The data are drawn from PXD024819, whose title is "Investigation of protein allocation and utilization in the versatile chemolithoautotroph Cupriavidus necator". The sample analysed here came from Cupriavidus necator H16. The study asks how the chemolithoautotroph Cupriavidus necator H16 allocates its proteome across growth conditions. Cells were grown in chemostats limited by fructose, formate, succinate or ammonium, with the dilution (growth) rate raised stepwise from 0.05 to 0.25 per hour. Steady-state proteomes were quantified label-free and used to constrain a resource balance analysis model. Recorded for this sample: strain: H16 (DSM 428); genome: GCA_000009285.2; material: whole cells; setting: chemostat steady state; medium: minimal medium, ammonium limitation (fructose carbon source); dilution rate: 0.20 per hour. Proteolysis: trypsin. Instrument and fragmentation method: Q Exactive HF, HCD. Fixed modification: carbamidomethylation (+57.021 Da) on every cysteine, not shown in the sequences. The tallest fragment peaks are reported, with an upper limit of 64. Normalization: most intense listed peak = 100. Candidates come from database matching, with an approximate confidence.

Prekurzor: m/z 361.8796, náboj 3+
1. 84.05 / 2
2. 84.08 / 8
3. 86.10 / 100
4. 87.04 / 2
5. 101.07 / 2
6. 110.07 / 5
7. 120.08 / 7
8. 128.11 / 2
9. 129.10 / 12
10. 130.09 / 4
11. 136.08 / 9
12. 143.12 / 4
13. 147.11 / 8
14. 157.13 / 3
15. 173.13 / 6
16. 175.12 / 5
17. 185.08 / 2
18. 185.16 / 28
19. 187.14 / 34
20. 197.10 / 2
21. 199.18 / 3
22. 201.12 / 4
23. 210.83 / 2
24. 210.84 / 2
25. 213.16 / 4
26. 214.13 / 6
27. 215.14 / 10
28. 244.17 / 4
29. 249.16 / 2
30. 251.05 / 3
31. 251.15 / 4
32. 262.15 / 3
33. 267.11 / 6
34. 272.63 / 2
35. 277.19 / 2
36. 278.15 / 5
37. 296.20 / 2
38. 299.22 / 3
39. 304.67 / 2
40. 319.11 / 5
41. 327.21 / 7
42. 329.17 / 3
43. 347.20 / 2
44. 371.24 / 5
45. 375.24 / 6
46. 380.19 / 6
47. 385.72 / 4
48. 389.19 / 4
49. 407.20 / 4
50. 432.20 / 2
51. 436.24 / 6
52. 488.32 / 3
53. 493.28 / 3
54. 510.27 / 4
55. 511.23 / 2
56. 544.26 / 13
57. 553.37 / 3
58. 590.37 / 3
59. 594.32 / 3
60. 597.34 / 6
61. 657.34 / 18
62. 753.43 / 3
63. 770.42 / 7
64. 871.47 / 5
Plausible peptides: {"LVTLLHEMK": "99%"}
Modifications: none | Theoretical neutral mass: 1082.6158 Da | Precursor mass error: +1.1 ppm | Explained intensity: 73% | Bonds covered: 7 of 8 | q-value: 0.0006 | Protein match: Acetyl-CoA acetyltransferase (phaA, P14611) | Position in protein: 359-367 | Organism: Cupriavidus necator | Cleavage: one end was not made by the enzyme
Peak labels:
1. 84.05 / 2 = imm. E-H2O
2. 84.08 / 8 = imm. K-NH3
3. 86.10 / 100 = imm. L/I
4. 87.04 / 2 = ?
5. 101.07 / 2 = ?
6. 110.07 / 5 = imm. H
7. 120.08 / 7 = ?
8. 128.11 / 2 = ?
9. 129.10 / 12 = y1-H2O
10. 130.09 / 4 = y1-NH3
11. 136.08 / 9 = ?
12. 143.12 / 4 = ?
13. 147.11 / 8 = y1
14. 157.13 / 3 = ?
15. 173.13 / 6 = VT-CO internal
16. 175.12 / 5 = ?
17. 185.08 / 2 = ?
18. 185.16 / 28 = a2
19. 187.14 / 34 = TL-CO internal
20. 197.10 / 2 = ?
21. 199.18 / 3 = ?
22. 201.12 / 4 = VT internal
23. 210.83 / 2 = ?
24. 210.84 / 2 = ?
25. 213.16 / 4 = b2
26. 214.13 / 6 = ?
27. 215.14 / 10 = TL internal
28. 244.17 / 4 = ?
29. 249.16 / 2 = ?
30. 251.05 / 3 = ?
31. 251.15 / 4 = LH internal
32. 262.15 / 3 = ?
33. 267.11 / 6 = HE internal
34. 272.63 / 2 = y4^2
35. 277.19 / 2 = ?
36. 278.15 / 5 = y2
37. 296.20 / 2 = b3-H2O
38. 299.22 / 3 = ?
39. 304.67 / 2 = ?
40. 319.11 / 5 = ?
41. 327.21 / 7 = ?
42. 329.17 / 3 = y5^2
43. 347.20 / 2 = ?
44. 371.24 / 5 = ?
45. 375.24 / 6 = ?
46. 380.19 / 6 = LHE internal
47. 385.72 / 4 = y6^2
48. 389.19 / 4 = y3-H2O
49. 407.20 / 4 = y3
50. 432.20 / 2 = ?
51. 436.24 / 6 = y7^2
52. 488.32 / 3 = ?
53. 493.28 / 3 = LLHE internal
54. 510.27 / 4 = ?
55. 511.23 / 2 = LHEM internal
56. 544.26 / 13 = y4
57. 553.37 / 3 = ?
58. 590.37 / 3 = ?
59. 594.32 / 3 = ?
60. 597.34 / 6 = ?
61. 657.34 / 18 = y5
62. 753.43 / 3 = ?
63. 770.42 / 7 = y6
64. 871.47 / 5 = y7